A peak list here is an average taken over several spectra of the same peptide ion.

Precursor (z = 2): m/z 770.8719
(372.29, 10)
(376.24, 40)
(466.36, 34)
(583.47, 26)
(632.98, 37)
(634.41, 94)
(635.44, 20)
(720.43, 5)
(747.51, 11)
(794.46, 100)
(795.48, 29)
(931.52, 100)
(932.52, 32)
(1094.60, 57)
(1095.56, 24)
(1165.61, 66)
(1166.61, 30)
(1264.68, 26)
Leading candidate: LYVAYHC[Carbamidomethyl]PYAQR (confidence 99%)
Theoretical neutral mass: 1539.7293 Da | Explained intensity: 98%
Fragment annotation: 376.24 = b_3, 466.36 = y_7^2, 583.47 = y_9^2, 632.98 = y_10^2, 634.41 = y_5, 635.44 = y_5 13C, 747.51 = b_6, 794.46 = y_6, 795.48 = y_6 13C, 931.52 = y_7, 932.52 = y_7 13C, 1094.60 = y_8, 1095.56 = y_8 13C, 1165.61 = y_9, 1166.61 = y_9 13C, 1264.68 = y_10

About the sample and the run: The sample was sourced from Zea mays. Ions fragmented via HCD. Low-resolution MS/MS; allow 0.5 m/z on fragment masses.